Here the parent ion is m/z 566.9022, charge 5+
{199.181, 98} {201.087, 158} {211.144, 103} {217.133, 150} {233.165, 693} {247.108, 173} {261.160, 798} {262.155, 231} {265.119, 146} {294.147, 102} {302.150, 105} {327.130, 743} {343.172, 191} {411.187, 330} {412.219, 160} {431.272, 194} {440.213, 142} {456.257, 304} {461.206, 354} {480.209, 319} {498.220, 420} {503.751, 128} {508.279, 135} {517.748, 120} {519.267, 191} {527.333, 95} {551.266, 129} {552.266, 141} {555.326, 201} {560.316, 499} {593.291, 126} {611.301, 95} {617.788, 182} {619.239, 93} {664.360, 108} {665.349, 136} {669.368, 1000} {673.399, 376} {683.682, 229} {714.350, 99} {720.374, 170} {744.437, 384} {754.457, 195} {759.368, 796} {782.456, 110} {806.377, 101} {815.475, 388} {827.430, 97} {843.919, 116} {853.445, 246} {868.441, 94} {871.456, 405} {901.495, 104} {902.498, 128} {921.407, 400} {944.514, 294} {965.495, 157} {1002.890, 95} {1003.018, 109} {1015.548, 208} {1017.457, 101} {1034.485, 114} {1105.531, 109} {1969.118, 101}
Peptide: ARDLVNLPGNHLSAEDLAEAAIEAGKR
ID confidence: high, 99%
Molecular formula: C120H200N38O41 | Calculated mass: 2829.4733 Da | Error: +0.5 ppm | Intensity explained: 33% | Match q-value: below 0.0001 | Source protein: Probable cytosol aminopeptidase (pepA, Q8KD74) | Residues: 192-218 | Species: Chlorobaculum tepidum
Marked peaks:
431.272  y4
560.316  y5 +E
673.399  y6 +I
744.437  y7 +A
815.475  y8 +A
944.514  y9 +E
1015.548  y10 +A
508.279  y10^2+
683.682  y20^3+
343.172  b3 +ARD
456.257  b4 +L
555.326  b5 +V
669.368  b6 +N
782.456  b7 +L
527.333  a5
754.457  a7
519.267  internal PGNHL

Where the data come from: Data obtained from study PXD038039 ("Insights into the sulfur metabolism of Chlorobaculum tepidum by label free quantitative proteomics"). The sample was obtained from Chlorobaculum tepidum TLS. The peptides result from digestion with trypsin. Fragmentation mode: HCD.